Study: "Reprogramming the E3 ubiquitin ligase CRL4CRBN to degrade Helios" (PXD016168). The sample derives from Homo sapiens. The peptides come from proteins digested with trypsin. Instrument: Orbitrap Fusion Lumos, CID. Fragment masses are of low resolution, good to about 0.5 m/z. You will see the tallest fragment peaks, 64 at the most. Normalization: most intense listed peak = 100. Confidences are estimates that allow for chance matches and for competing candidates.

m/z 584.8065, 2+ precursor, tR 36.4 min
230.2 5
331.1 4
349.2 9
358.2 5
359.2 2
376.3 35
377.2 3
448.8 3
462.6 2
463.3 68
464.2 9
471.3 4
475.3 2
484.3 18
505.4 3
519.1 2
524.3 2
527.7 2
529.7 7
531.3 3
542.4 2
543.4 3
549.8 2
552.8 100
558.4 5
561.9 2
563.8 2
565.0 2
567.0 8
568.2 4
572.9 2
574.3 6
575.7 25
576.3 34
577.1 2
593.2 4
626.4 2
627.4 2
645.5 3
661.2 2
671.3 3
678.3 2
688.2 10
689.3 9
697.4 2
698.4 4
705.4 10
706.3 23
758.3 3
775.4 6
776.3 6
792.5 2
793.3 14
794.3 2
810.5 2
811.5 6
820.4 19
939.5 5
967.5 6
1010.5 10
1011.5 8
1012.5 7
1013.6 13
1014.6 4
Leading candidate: NSFDELSK[TMT6plex] (confidence 99%)
Formula: C48[13C]4H82N11[15N]O18
Explained intensity: 54%
Bond coverage: 7 of 7
Protein: E3 ubiquitin-protein ligase UBR4 (UBR4, Q5T4S7)
Residues whose order the peaks leave open: none
Fragment assignments:
376.3,y(1)+
463.3,y(2)+
576.3,y(3)+
705.4,y(4)+
820.4,y(5)+
967.5,y(6)+
484.3,y(6)++
527.7,y(7)++
349.2,b(3)+
593.2,b(5)+
706.3,b(6)+
793.3,b(7)+
358.2,y(1)-H2O+
558.4,y(3)-H2O+
331.1,b(3)-H2O+
688.2,b(6)-H2O+
775.4,b(7)-H2O+
776.3,b(7)-NH3+
678.3,a(6)+
575.7,p-H2O++
377.2,y(1)+ isotope
794.3,b(7)+ isotope